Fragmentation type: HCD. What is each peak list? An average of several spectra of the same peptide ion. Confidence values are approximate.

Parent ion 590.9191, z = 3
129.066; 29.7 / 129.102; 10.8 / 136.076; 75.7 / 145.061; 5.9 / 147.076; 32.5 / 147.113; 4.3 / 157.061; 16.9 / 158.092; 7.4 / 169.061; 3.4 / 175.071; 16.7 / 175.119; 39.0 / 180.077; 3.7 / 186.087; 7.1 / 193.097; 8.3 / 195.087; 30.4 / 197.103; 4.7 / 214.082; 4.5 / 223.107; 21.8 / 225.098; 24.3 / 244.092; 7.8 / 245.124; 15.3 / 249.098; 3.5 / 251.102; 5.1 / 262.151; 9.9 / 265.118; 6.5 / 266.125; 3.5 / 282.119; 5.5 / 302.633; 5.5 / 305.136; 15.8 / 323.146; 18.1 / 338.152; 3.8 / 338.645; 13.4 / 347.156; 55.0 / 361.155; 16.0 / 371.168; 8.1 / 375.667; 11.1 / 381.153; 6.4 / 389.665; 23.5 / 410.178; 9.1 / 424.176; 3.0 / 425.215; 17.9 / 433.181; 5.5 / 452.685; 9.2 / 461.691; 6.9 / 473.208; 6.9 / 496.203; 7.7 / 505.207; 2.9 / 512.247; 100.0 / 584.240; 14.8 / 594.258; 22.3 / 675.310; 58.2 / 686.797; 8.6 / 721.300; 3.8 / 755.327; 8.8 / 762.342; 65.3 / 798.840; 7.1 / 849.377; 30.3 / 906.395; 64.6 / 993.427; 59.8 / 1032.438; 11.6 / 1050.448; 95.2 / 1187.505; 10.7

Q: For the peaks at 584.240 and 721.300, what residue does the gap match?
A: A residue mass of 137.059, that of histidine (H), matches the observed gap of 137.060.

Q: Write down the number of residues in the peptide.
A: Its length is 17 residues.

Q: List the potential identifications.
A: SSSHGQHGSGSSYSYSR
P(correct): 0.99

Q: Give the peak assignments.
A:
| m/z | ion |
|---|---|
| 136.076 | imm. Y |
| 145.061 | int. GS |
| 147.076 | a2 |
| 157.061 | b2-H2O |
| 158.092 | y1-NH3 |
| 175.071 | b2 |
| 175.119 | y1 |
| 186.087 | int. GQ |
| 195.087 | int. HG |
| 197.103 | int. SH-CO |
| 223.107 | int. SY-CO |
| 225.098 | int. SH |
| 244.092 | b3-H2O |
| 245.124 | y2-NH3 |
| 251.102 | int. SY |
| 262.151 | y2 |
| 266.125 | int. QH |
| 282.119 | int. SHG |
| 323.146 | int. HGQ |
| 361.155 | b7²⁺ |
| 381.153 | b4-H2O |
| 389.665 | b8²⁺ |
| 410.178 | int. SHGQ |
| 424.176 | b9-H2O²⁺ |
| 425.215 | y3 |
| 433.181 | b9²⁺ |
| 452.685 | b10-H2O²⁺ |
| 461.691 | b10²⁺ |
| 496.203 | b11-H2O²⁺ |
| 505.207 | b11²⁺ |
| 512.247 | y4 |
| 584.240 | b6 |
| 594.258 | y11²⁺ |
| 675.310 | y5 |
| 686.797 | y13²⁺ |
| 721.300 | b7 |
| 762.342 | y6 |
| 849.377 | y7 |
| 906.395 | y8 |
| 993.427 | y9 |
| 1032.438 | y10-H2O |
| 1050.448 | y10 |
| 1187.505 | y11 |

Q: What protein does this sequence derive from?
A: Hornerin (HRNR, Q86YZ3), residues 319 to 335.

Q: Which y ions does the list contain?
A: y1, y2, y3, y4, y5, y6, y7, y8, y9, y10, y11 and y13.